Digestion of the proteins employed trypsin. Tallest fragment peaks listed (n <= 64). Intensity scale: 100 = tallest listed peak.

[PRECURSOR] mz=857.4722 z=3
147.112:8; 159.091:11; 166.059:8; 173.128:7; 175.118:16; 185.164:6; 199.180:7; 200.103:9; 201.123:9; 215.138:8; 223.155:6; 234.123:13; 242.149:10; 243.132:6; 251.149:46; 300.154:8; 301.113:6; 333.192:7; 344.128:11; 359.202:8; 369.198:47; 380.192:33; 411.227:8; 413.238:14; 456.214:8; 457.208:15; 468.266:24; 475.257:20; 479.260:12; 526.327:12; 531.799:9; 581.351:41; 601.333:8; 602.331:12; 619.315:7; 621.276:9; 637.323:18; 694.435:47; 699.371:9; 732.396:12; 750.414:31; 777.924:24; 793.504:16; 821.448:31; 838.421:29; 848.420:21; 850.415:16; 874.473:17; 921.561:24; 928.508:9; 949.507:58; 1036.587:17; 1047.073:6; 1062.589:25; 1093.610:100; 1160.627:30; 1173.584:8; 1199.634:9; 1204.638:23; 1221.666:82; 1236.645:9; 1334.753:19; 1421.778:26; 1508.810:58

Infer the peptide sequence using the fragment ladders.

From precursor m/z 857.4722 and charge 3+, the neutral mass comes to 2569.395 Da.

y series (read from the C-terminus; start 19.018, water plus a proton):
y1 175.118: +156.100 = R
y3 369.198: +194.080 = a gap, perhaps G + H
y4 468.266: +99.068 = V
y5 581.351: +113.085 = L/I
y6 694.435: +113.084 = L/I
y7 793.504: +99.069 = V
y8 921.561: +128.057 = Q
y9 1036.587: +115.026 = D
y10 1093.610: +57.023 = G
y11 1221.666: +128.056 = Q
y12 1334.753: +113.087 = L/I
y13 1421.778: +87.025 = S
y14 1508.810: +87.032 = S
Beyond the last y ion, up to the whole peptide (MH+): 1061.59 = an open gap

b series (read from the N-terminus; start 1.007, a proton):
b2 251.149: +250.142 = a gap, perhaps H + L/I
b3 380.192: +129.043 = E
b4 479.260: +99.068 = V
b6 637.323: +158.063 = a gap, perhaps A + S, or G + T
b7 750.414: +113.091 = L/I
b8 821.448: +71.034 = A
b9 949.507: +128.059 = Q
b10 1062.589: +113.082 = L/I
b12 1236.645: +174.056 = a gap, perhaps A + C, or S + S

The steps fix <gap 250.142>EV<gap 158.063>LAQLSSLQGDQVLLV<gap 194.080>R, where a mass stands for residues that they leave open. L = Leu or Ile.

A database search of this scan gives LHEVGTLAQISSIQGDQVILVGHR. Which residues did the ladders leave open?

- LH: calculated 250.143, observed 250.142
- GT: calculated 158.069, observed 158.063
- GH: calculated 194.080, observed 194.080
Peptide mass: 2569.398 Da (calculated).

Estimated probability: 99%
Assigned peaks: 173.128 = int IS-CO; 175.118 = y1; 200.103 = int AQ; 201.123 = int IS; 215.138 = int TL; 223.155 = a2; 242.149 = int QI; 251.149 = b2; 301.113 = int QGD; 369.198 = y3; 380.192 = b3; 411.227 = b8²⁺; 468.266 = y4; 475.257 = b9²⁺; 479.260 = b4; 531.799 = b10²⁺; 581.351 = y5; 602.331 = y11-H2O²⁺; 619.315 = b6-H2O; 637.323 = b6; 694.435 = y6; 732.396 = b7-H2O; 750.414 = b7; 793.504 = y7; 821.448 = b8; 921.561 = y8; 949.507 = b9; 1036.587 = y9; 1062.589 = b10; 1093.610 = y10; 1160.627 = y22²⁺; 1204.638 = y11-NH3; 1221.666 = y11; 1236.645 = b12; 1334.753 = y12; 1421.778 = y13; 1508.810 = y14